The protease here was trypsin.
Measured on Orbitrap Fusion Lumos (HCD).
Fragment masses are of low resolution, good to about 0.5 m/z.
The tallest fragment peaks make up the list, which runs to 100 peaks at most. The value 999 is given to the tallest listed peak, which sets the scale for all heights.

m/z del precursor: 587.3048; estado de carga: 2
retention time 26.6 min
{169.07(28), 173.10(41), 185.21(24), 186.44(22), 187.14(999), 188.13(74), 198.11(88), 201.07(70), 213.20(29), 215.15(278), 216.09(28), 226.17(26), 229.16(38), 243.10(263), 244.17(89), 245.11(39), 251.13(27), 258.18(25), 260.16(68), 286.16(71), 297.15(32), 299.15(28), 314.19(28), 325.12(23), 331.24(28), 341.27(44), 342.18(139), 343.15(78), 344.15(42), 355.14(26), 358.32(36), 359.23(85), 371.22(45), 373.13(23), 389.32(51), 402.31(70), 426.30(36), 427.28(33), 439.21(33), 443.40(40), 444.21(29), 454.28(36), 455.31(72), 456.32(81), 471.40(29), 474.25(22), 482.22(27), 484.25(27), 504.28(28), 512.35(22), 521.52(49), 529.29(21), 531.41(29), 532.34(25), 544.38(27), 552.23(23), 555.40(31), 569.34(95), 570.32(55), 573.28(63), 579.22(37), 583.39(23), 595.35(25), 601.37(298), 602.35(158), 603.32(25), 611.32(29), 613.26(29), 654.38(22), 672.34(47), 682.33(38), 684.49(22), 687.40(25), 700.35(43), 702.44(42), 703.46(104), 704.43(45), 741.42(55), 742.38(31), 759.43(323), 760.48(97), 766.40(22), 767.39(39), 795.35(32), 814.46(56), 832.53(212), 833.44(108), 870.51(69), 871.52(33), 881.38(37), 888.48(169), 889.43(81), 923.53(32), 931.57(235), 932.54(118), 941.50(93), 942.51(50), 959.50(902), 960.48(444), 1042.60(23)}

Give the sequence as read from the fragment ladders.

The precursor, m/z 587.3048 with charge state 2+, has neutral mass 1172.595 Da.

y ions in order from the C-terminus, measured from water plus a proton (19.018):
y2 260.16: +241.14 = a gap that could be K/Q + L/I
y3 389.32: +129.16 = E
y4 504.28: +114.96 = D
y5 601.37: +97.09 = P
y6 702.44: +101.07 = T
y7 759.43: +56.99 = G
y8 888.48: +129.05 = E
y9 959.50: +71.02 = A
What remains between the final y ion and the whole peptide (MH+)? 214.10 = a gap that could be D + V, or L/I + T

b series, N-terminal end first, starting from the mass of a proton (1.007):
b2 215.15: +214.14 = a gap that could be D + V, or L/I + T
b3 286.16: +71.01 = A
b(n) 573.28: +287.12 = a gap that could be M + R, or T + W

Result: [gap 214.14]AEGTPDE[gap 241.14], incomplete where a mass is shown.

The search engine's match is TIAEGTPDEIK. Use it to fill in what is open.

TI accounts for the 214.14 gap (calc. 214.132).
IK accounts for the 241.14 gap (calc. 241.179).
Whole peptide: calculated 1172.592 Da, measured 1172.595.

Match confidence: very strong
Interpreted peaks:
- 187.14: a2
- 198.11: b2-NH3
- 215.15: b2
- 258.18: a3
- 260.16: y2
- 286.16: b3
- 389.32: y3
- 454.28: b5-H2O
- 504.28: y4
- 555.40: b6-H2O
- 573.28: b6
- 583.39: y5-H2O
- 601.37: y5
- 602.35: y5 iso1
- 702.44: y6
- 741.42: y7-H2O
- 759.43: y7
- 760.48: y7 iso1
- 767.39: b8-H2O
- 870.51: y8-H2O
- 888.48: y8
- 889.43: y8 iso1
- 941.50: y9-H2O
- 959.50: y9
- 960.48: y9 iso1